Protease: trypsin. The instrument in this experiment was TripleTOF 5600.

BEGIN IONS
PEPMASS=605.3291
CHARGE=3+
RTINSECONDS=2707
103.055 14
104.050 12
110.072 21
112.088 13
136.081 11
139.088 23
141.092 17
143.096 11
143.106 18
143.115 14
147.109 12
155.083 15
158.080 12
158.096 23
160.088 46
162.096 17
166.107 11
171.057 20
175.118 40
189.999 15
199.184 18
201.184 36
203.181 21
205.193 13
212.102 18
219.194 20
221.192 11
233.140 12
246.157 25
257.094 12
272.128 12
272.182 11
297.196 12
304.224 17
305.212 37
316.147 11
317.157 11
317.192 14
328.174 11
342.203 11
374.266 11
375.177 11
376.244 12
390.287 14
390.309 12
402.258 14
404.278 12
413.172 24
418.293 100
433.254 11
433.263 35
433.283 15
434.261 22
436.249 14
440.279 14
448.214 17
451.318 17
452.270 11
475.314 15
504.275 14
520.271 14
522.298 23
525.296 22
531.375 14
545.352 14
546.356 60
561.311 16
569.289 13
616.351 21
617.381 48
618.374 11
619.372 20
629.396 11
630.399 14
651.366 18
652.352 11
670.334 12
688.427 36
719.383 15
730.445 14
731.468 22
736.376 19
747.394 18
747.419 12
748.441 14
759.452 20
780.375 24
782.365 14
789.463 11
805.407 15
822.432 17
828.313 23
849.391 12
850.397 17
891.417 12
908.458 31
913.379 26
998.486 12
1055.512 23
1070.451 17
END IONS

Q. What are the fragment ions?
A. b(2) (546.356); b(3) (617.381); y(1) (175.118); whole tag (305.212); b(4) (688.427); b(1) (433.263); y(7) (908.458); y(6) (780.375); y(4) (522.298); y(8) (1055.512); a(5) (731.468); b(5) (759.452); y(7)-NH3 (891.417)

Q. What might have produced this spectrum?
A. {"(itraq8)-QLAAAFQEEFTVR": 0.99}

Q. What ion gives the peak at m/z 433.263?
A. You are looking at b(1) at m/z 433.263, which corresponds to the first residue (Q), charge 1+.